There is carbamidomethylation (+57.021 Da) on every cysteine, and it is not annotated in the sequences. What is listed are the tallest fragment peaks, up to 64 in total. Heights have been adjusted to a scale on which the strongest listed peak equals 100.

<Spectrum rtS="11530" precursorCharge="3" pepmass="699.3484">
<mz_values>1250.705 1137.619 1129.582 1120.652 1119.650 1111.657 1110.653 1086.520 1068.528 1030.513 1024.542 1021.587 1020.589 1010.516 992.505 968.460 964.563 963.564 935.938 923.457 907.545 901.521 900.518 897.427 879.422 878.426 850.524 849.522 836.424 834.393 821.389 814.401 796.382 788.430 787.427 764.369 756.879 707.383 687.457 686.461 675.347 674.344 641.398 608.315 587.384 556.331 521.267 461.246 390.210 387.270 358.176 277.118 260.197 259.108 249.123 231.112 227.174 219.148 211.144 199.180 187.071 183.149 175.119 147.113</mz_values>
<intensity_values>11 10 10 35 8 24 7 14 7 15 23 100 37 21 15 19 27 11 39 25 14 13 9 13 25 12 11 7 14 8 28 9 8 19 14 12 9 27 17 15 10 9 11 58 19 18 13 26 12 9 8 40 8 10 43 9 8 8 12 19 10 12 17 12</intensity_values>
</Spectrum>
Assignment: [-17.0265]-QLQKEDATIYSEVFATNR
Estimated probability: 99%
Modifications: cyclisation to pyroglutamate on the N-terminus
Formula: C92H142N24O32
Calculated monoisotopic mass: 2095.0222 Da
Mass error: +0.6 ppm
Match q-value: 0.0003
Matched peaks: y1 175.119; y3 390.210; y4 461.246; y5 608.315; y6 707.383; y7 836.424; y8 923.457; y9 1086.520; b7 796.382; b8 897.427; b9 1010.516; b8-H2O 879.422; b9-H2O 992.505
Probable co-eluting peptide: GEVPLILIDAAER, charge 2, m/z 698.39; its peaks: b2 187.071; y6 674.344; y7 787.427; y8 900.518; b10 1021.587; y10 1110.653

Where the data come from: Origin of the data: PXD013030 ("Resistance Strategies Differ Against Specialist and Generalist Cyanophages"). Sample details: organism: Synechococcus; treatment: cyanophage infection. The proteins underwent trypsin digestion. Fragment spectra were generated by HCD and measured on Q Exactive.